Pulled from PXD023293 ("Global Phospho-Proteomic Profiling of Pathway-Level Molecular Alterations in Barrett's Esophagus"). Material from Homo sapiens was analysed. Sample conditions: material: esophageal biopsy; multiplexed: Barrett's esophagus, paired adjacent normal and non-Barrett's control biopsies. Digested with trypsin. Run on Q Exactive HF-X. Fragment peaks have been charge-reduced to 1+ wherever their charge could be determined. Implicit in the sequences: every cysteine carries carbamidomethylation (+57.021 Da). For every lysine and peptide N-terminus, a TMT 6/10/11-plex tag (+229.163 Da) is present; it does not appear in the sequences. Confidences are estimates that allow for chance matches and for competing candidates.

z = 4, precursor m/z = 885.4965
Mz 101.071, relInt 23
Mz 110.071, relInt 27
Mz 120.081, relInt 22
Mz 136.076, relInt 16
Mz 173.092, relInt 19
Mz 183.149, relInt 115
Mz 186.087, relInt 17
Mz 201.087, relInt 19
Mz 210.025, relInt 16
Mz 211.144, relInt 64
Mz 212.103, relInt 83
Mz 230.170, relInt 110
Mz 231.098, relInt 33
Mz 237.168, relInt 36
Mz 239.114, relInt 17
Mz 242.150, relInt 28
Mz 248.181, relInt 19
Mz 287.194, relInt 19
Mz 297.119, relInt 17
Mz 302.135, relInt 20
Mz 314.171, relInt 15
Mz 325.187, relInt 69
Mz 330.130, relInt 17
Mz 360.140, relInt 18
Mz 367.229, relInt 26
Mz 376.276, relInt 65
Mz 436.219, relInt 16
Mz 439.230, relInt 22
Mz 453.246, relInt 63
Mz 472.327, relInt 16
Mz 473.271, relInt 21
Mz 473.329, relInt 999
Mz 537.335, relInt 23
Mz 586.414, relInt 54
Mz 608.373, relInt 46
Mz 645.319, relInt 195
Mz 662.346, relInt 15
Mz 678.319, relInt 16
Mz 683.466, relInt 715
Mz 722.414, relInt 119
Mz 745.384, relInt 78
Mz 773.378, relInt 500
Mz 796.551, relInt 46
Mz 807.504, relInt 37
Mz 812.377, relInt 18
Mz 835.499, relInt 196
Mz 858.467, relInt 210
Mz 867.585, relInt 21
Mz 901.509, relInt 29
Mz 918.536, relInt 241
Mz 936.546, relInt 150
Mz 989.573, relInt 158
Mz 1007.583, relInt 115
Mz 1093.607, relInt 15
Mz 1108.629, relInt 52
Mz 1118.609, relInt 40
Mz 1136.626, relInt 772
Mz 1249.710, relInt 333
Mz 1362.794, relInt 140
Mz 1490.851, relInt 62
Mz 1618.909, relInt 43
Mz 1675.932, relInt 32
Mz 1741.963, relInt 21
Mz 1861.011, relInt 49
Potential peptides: {"HGLANLTAELLQQGANPNLQTEEALPLPK": "confident, 99%"}
Modifications: only the fixed ones; Molecular formula: C151[13C]8H262N40[15N]2O48; Calculated monoisotopic mass: 3537.9561 Da; Error: +0.2 ppm; Matched intensity: 81%; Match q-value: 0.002; From protein: Rabankyrin-5 (ANKFY1, Q9P2R3); Location: 501-529; Taxon: Homo sapiens; Precursor neutral mass: 3537.957 Da; Order not shown by the fragments: G2-L3, A15-N16, P17-E23
Explained peaks:
Mz 101.071, relInt 23, label Imm-Q
Mz 110.071, relInt 27, label Imm-H
Mz 120.081, relInt 22, label none
Mz 136.076, relInt 16, label none
Mz 173.092, relInt 19, label internal TA
Mz 183.149, relInt 115, label internal LP-CO
Mz 186.087, relInt 17, label internal AN
Mz 201.087, relInt 19, label internal AE
Mz 210.025, relInt 16, label none
Mz 211.144, relInt 64, label internal LP
Mz 212.103, relInt 83, label internal NP
Mz 230.170, relInt 110, label tag ion
Mz 231.098, relInt 33, label internal TE
Mz 237.168, relInt 36, label y2 2+
Mz 239.114, relInt 17, label none
Mz 242.150, relInt 28, label internal LQ
Mz 248.181, relInt 19, label none
Mz 287.194, relInt 19, label none
Mz 297.119, relInt 17, label none
Mz 302.135, relInt 20, label internal TAE
Mz 314.171, relInt 15, label internal AEL
Mz 325.187, relInt 69, label internal PNL
Mz 330.130, relInt 17, label internal EEA
Mz 360.140, relInt 18, label internal TEE
Mz 367.229, relInt 26, label b1
Mz 376.276, relInt 65, label y1
Mz 436.219, relInt 16, label none
Mz 439.230, relInt 22, label internal NPNL
Mz 453.246, relInt 63, label internal PNLQ
Mz 472.327, relInt 16, label none
Mz 473.271, relInt 21, label none
Mz 473.329, relInt 999, label y2
Mz 537.335, relInt 23, label b3
Mz 586.414, relInt 54, label y3
Mz 608.373, relInt 46, label b4
Mz 645.319, relInt 195, label none
Mz 662.346, relInt 15, label none
Mz 678.319, relInt 16, label none
Mz 683.466, relInt 715, label y4
Mz 722.414, relInt 119, label b5
Mz 745.384, relInt 78, label none
Mz 773.378, relInt 500, label none
Mz 796.551, relInt 46, label y5
Mz 807.504, relInt 37, label a6
Mz 812.377, relInt 18, label none
Mz 835.499, relInt 196, label b6
Mz 858.467, relInt 210, label none
Mz 867.585, relInt 21, label y6
Mz 901.509, relInt 29, label none
Mz 918.536, relInt 241, label b7-H2O
Mz 936.546, relInt 150, label b7
Mz 989.573, relInt 158, label b8-H2O
Mz 1007.583, relInt 115, label b8
Mz 1093.607, relInt 15, label none
Mz 1108.629, relInt 52, label a9
Mz 1118.609, relInt 40, label b9-H2O
Mz 1136.626, relInt 772, label b9
Mz 1249.710, relInt 333, label b10
Mz 1362.794, relInt 140, label b11
Mz 1490.851, relInt 62, label b12
Mz 1618.909, relInt 43, label b13
Mz 1675.932, relInt 32, label b14
Mz 1741.963, relInt 21, label none
Mz 1861.011, relInt 49, label b16